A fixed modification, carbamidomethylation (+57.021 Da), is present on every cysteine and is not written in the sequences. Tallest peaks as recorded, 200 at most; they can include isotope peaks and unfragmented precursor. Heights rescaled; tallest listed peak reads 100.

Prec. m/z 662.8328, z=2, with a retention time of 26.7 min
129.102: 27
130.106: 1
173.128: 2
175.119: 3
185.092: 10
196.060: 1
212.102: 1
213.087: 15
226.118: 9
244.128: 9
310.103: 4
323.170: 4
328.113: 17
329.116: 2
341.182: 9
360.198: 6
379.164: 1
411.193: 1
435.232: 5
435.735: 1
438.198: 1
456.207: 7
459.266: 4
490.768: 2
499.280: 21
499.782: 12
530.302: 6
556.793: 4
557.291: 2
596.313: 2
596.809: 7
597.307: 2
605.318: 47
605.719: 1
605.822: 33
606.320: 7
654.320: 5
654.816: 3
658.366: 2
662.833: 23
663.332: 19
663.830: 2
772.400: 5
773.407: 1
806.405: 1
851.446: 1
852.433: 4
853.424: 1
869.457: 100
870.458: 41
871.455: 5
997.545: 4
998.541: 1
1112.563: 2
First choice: DPDKPNQAVANR (prob. 99%)
Modified residues: none
Elemental formula: C54H89N19O20
Error: -1.6 ppm
Source protein: Ribose-phosphate pyrophosphokinase (prs, A0A9R0P699)
Taxon: Amycolatopsis mediterranei
Stretches of unproven order: A10-N11
Assigned peaks: 175.119 [y1]; 185.092 [a2]; 212.102 [int. PN]; 213.087 [b2]; 244.128 [int. DK]; 310.103 [b3-H2O]; 328.113 [b3]; 329.116 [b3 iso1]; 341.182 [int. PDK]; 360.198 [y3]; 435.232 [y8++]; 435.735 [y8++ iso1]; 438.198 [b4-H2O]; 456.207 [b4]; 459.266 [y4]; 490.768 [y9-NH3++]; 499.280 [y9++]; 499.782 [y9++ iso1]; 530.302 [y5]; 556.793 [y10++]; 557.291 [y10++ iso1]; 596.313 [y11-H2O++]; 596.809 [y11-NH3++]; 597.307 [y11-NH3++ iso1]; 605.318 [y11++]; 605.822 [y11++ iso1]; 606.320 [y11++ iso2]; 654.320 [p-NH3++]; 654.816 [p-NH3++ iso1]; 658.366 [y6]; 662.833 [p++]; 663.332 [p++ iso1]; 663.830 [p++ iso2]; 772.400 [y7]; 773.407 [y7 iso1]; 852.433 [y8-NH3]; 869.457 [y8]; 870.458 [y8 iso1]; 871.455 [y8 iso2]; 997.545 [y9]; 998.541 [y9 iso1]

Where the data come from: Biological source: Amycolatopsis mediterranei S699. Cells lysed in SDS/DTT buffer with heat-freeze cycles and bead beating, acetone/TCA precipitation, trypsin digestion (in-solution or in-gel), nanoLC C18 reversed-phase with data-dependent MS/MS on an Orbitrap. Experimental condition: material: cells. The peptides come from proteins digested with trypsin. Analysis was carried out on Q Exactive.